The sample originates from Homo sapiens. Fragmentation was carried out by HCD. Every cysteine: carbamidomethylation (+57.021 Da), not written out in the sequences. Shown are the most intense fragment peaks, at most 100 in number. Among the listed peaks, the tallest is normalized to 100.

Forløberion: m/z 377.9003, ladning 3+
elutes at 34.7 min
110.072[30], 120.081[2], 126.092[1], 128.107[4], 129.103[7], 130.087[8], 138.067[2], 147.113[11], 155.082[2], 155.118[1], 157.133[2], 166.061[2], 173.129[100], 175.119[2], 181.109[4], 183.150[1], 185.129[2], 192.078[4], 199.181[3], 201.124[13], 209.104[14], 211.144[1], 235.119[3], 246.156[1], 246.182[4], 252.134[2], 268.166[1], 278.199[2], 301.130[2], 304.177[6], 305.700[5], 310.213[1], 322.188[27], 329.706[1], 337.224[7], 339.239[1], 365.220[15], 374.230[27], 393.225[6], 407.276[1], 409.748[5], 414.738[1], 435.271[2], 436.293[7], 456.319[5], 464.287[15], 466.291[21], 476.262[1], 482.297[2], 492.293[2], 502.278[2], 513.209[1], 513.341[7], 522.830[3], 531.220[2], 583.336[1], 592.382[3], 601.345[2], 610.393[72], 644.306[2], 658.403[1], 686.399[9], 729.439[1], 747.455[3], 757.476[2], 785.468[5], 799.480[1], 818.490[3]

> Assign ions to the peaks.
147.113 y1, 246.182 y2, 456.319 y4, 513.341 y5, 610.393 y6, 305.700 y6(2+), 747.455 y7, 374.230 y7(2+), 818.490 y8, 409.748 y8(2+), 466.291 y9(2+), 522.830 y10(2+), 201.124 b2, 129.103 y1-H2O, 130.087 y1-NH3, 601.345 b6-H2O, 173.129 a2, 155.082 int PG, 157.133 int LA-CO, 181.109 int AH-CO, 183.150 int PL-CO, 185.129 int LA, 209.104 int AH, 211.144 int PL, 235.119 int HP, 252.134 int PGP, 268.166 int GPL, 310.213 int PLV, 322.188 int LAH, 365.220 int PGPL, 435.271 int LLAH, 464.287 int PGPLV, 110.072 Imm-H

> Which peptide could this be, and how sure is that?
1) SLLAHPGPLVK: 99%

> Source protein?
Killer cell immunoglobulin-like receptor 3DS1 (KIR3DS1, Q14943), residues 125 to 135 (other genes whose proteins hold it: 5).

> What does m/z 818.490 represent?
mz=818.490; ion=y8; description=the last 8 residues (AHPGPLVK), charge 1+

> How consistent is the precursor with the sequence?
Theoretical m/z 377.9010; mass error -1.9 ppm.

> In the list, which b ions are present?
b2.